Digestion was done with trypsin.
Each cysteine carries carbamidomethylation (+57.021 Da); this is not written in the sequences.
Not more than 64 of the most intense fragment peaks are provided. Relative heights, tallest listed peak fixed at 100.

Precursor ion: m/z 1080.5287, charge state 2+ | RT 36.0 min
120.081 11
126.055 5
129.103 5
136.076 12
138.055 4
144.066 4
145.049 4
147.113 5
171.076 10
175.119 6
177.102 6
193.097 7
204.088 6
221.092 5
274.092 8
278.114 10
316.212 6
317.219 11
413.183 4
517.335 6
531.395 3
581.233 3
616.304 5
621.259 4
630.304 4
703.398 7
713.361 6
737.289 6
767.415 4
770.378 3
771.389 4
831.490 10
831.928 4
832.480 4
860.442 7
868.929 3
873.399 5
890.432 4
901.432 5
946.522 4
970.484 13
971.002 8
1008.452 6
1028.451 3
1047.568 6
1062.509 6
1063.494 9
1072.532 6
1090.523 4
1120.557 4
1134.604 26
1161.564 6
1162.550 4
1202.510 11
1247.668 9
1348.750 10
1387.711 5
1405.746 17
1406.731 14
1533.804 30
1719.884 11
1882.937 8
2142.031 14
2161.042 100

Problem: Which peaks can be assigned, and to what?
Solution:
m/z 1533.80: y16+
m/z 1134.60: y11+
m/z 1405.75: y14+
m/z 970.48: y20++
m/z 136.08: Imm-Y
m/z 317.22: y3+
m/z 1719.88: y18+
m/z 1348.75: y13+
m/z 831.49: y8+
m/z 278.11: b3+
m/z 1247.67: y12+
m/z 1882.94: y19+
m/z 703.40: y7+
m/z 860.44: y18++
m/z 193.10: a2+
m/z 737.29: b8-H2O+
m/z 1047.57: y10+
m/z 517.34: y5+
m/z 1008.45: b11-H2O+
m/z 221.09: b2+
m/z 147.11: y1+
m/z 129.10: y1-H2O+
m/z 831.93: y17++
m/z 946.52: y9+
m/z 767.42: y16++

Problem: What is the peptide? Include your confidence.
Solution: GYGYGQ(deam)GAGTLSTDKGESLGIK
Confidence: 0.99

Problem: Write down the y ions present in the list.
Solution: y1, y3, y5, y7, y8, y9, y10, y11, y12, y13, y14, y16, y17, y18, y19 and y20.

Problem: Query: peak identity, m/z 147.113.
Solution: The ion y1+ accounts for m/z 147.113: the last residue (K), charge 1+.

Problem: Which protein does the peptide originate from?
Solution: Cysteine and glycine-rich protein 1 (CSRP1, P21291), residues 70 to 91.

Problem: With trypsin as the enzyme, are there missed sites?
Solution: The count is 1, after K15.